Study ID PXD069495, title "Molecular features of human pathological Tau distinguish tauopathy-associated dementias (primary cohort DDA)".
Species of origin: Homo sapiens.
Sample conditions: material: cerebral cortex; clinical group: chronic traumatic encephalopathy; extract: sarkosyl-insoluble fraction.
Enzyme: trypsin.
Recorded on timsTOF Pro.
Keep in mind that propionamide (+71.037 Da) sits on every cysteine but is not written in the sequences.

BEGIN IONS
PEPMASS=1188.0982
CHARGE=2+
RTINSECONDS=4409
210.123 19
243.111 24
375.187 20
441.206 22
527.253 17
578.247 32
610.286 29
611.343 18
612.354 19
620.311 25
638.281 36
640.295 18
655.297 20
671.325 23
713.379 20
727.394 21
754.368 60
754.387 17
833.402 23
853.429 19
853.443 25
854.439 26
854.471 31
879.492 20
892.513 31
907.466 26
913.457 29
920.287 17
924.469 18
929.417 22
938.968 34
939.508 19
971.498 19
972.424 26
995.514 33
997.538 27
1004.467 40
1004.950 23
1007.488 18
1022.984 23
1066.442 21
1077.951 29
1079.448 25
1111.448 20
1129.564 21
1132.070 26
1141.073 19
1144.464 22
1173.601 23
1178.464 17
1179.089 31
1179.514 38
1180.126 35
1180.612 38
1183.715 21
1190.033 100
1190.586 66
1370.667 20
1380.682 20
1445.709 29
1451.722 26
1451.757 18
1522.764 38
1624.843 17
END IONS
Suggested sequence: QNPTDVVVAAGEPAILECQPPR
Confidence in the match: 0.90
Modified residues: only the fixed ones
Theoretical neutral mass: 2374.1951 Da
Bond coverage: 9 of 21
Source protein: Roundabout homolog 2 (ROBO2, Q9HCK4)
Protein positions: 137-158
Protein's organism: Homo sapiens
Measured neutral mass: 2374.182 Da
Stretches of unproven order: Q1-N2, P3-T4, D5-V6, G11-I15, L16-E17, C18-R22
Peak labels:
- 671.33: y5
- 913.46: y7
- 1380.68: y12
- 1451.72: y13
- 1522.76: y14
- 243.11: b2
- 441.21: b4
- 655.30: b6
- 754.37: b7
- 853.44: b8
- 924.47: b9
- 995.51: b10
- 638.28: b6-NH3
- 907.47: b9-NH3
- 1445.71: b15-NH3
- 1179.09: precursor-H2O++
- 854.44: b8 isotope